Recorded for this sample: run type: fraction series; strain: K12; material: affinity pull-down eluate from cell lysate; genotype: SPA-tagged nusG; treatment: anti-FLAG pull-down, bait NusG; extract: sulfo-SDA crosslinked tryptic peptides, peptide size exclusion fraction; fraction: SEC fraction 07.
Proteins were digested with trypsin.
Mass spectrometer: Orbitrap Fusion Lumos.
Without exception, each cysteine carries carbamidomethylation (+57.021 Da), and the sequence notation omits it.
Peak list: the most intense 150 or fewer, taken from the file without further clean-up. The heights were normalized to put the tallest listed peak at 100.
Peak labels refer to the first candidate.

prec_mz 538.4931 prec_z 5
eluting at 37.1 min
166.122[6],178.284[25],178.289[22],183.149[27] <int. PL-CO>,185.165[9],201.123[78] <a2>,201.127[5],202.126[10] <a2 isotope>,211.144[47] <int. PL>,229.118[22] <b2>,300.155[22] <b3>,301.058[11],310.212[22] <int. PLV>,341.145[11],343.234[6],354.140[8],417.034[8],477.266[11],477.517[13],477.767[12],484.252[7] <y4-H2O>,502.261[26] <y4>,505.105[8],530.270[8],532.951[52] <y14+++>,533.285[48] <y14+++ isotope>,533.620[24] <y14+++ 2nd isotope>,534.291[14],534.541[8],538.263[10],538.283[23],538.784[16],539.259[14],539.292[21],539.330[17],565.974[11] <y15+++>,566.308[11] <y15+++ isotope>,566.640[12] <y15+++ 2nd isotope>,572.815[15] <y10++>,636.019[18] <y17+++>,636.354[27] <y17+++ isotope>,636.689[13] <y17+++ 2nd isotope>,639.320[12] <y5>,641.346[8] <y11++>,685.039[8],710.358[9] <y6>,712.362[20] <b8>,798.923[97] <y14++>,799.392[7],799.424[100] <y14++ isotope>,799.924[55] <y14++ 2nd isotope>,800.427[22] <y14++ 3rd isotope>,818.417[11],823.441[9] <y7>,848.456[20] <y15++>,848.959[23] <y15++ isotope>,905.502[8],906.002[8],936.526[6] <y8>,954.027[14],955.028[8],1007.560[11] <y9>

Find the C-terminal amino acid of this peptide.
The residue is arginine (R).

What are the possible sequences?
DIALGGQGAPLVPAFHHALLAHPTER
Posterior probability: 99%
Other candidates: none

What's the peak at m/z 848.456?
The annotation at m/z 848.456 is y15++, which stands for the last 15 residues (VPAFHHALLAHPTER), charge 2+.